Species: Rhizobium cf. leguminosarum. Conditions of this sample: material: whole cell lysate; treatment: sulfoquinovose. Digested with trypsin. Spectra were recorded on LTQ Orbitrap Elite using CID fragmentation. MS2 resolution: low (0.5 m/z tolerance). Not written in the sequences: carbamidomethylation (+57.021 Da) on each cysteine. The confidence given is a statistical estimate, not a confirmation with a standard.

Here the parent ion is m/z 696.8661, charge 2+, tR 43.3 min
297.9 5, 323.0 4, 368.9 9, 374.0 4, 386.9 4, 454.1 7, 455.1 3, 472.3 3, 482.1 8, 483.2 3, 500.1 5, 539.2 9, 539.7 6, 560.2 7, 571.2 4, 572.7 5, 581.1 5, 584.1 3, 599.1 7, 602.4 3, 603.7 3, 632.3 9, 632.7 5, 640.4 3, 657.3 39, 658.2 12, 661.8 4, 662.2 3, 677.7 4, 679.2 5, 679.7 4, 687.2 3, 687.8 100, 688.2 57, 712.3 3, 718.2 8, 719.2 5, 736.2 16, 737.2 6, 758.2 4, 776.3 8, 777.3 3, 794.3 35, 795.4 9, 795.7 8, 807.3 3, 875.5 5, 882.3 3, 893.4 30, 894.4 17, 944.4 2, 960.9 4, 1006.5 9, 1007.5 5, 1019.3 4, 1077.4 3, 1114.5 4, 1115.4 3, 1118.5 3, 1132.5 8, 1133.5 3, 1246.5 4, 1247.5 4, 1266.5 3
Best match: EGEAIVHPWINK
How sure: very strong, 99%
Close rivals: none found
Elemental formula: C64H97N17O18
Calculated mass: 1391.7197 Da
Backbone bonds with an ion: 10 of 11
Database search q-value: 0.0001
Annotated peaks: p-H2O²⁺ at 687.8, y5 at 657.3, y6 at 794.3, y7 at 893.4, y7 M+1 at 894.4, b7 at 736.2, y5 M+1 at 658.2, b4-H2O at 368.9, y9²⁺ at 539.2, y8 at 1006.5, y11²⁺ at 632.3, y6 M+1 at 795.4, b7-H2O at 718.2, y6-H2O at 776.3, b5-H2O at 482.1, b10 at 1132.5, b6 at 599.1, y4 at 560.2, b7 M+1 at 737.2, b6-H2O at 581.1, b5 at 500.1, b7-H2O M+1 at 719.2, y8 M+1 at 1007.5, b10-H2O at 1114.5, b4 at 386.9, y3 at 374.0, b9 at 1019.3, y10²⁺ at 603.7, b10 M+1 at 1133.5, b10-H2O M+1 at 1115.4, b5-H2O M+1 at 483.2